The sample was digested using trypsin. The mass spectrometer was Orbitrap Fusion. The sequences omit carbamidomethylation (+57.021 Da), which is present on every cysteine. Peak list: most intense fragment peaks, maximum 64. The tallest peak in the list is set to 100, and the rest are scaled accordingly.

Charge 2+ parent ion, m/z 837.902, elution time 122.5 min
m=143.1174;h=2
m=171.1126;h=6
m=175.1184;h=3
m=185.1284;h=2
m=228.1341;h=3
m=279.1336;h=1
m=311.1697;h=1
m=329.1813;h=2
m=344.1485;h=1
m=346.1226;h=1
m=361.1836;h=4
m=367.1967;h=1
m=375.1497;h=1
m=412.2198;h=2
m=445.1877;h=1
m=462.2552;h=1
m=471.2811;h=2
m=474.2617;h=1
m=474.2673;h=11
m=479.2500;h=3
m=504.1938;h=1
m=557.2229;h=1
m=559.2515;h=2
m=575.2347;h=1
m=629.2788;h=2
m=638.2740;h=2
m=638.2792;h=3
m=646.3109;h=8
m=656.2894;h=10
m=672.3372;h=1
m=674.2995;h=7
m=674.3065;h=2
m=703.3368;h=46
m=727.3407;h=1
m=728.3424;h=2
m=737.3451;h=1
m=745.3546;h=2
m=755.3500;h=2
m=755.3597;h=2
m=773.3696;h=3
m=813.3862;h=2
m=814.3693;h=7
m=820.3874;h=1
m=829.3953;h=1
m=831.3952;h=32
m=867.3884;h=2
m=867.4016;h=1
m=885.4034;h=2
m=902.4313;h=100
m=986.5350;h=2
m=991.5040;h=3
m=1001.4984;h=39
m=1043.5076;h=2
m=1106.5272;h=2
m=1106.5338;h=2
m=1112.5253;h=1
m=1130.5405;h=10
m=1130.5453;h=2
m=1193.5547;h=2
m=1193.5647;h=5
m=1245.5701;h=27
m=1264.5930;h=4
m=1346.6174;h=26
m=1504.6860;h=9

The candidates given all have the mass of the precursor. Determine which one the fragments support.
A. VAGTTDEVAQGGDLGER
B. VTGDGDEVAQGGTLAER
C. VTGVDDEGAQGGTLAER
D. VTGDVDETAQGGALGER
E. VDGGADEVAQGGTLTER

Answer: A

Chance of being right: 99%
Fragment assignments:
a2 143.1174
b2 171.1126
y1 175.1184
b3 228.1341
b4-H2O 311.1697
b4 329.1813
internal-TDE 346.1226
y3 361.1836
internal-GTTD 375.1497
b5-H2O 412.2198
y4 474.2673
y6 646.3109
b7-H2O 656.2894
b7 674.2995
y7 703.3368
b8-H2O 755.3597
b8 773.3696
y8-H2O 813.3862
y8-NH3 814.3693
y8 831.3952
y9-NH3 885.4034
y9 902.4313
y10 1001.4984
y11-H2O 1112.5253
y11 1130.5453
y12 1245.5701
y13 1346.6174
y15 1504.6860